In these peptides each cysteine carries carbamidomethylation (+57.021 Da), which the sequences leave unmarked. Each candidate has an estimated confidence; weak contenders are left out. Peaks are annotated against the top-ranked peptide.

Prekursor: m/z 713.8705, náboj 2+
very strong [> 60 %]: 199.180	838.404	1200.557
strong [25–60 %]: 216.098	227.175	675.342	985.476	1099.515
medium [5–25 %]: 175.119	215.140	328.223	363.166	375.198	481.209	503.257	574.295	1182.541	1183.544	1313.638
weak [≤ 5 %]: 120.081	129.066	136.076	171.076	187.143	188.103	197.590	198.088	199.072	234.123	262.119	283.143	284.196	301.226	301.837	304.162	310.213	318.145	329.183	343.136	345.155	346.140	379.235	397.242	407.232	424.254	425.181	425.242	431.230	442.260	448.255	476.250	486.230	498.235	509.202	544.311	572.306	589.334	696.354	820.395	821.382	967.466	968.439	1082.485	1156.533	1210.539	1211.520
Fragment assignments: 175.119 y1 +R, 304.162 y2 +E, 375.198 y3 +A, 503.257 y4 +Q, 574.295 y5 +A, 675.342 y6 +T, 838.404 y7 +Y, 985.476 y8 +F, 1099.515 y9 +N, 1200.557 y10 +T, 1313.638 y11 +I, 227.175 b2 +II, 328.223 b3 +T, 589.334 b5 +NF, 486.230 y4-NH3, 820.395 y7-H2O, 821.382 y7-NH3, 967.466 y8-H2O, 968.439 y8-NH3, 1082.485 y9-NH3, 1183.544 y10-NH3, 310.213 b3-H2O, 424.254 b4-H2O, 425.242 b4-NH3, 572.306 b5-NH3, 199.180 a2, 187.143 int(IT-CO), 188.103 int(TN-CO), 198.088 int(TN-H2O), 215.140 int(IT), 216.098 int(TN), 234.123 int(NF-CO), 262.119 int(NF), 329.183 int(ITN), 345.155 int(TNF-H2O), 363.166 int(TNF), 425.181 int(NFY), 476.250 int(ITNF), 120.081 imm(F), 136.076 imm(Y)
Sequence: IITNFYTAQAER, 0.99
PTMs: none; Chemical formula: C64H99N17O20; Theoretical neutral mass: 1425.7252 Da; Precursor error: +0.9 ppm; Matched intensity: 92%; Bonds covered: 11 of 11; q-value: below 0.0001; Source protein: Uncharacterized protein (SMACR_06370, A0A8S8ZKF2); Location: 104-115; Taxon: Sordaria macrospora; Neutral mass: 1425.726 Da

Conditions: Sample from Sordaria macrospora. Conditions of this sample: strain: R19027 (wild type); genotype: wild type; genome: PRJNA391581; material: mycelium; time: 7 days; medium: BMM liquid medium; method: trypsin digestion, pH 8. Cleaved with trypsin.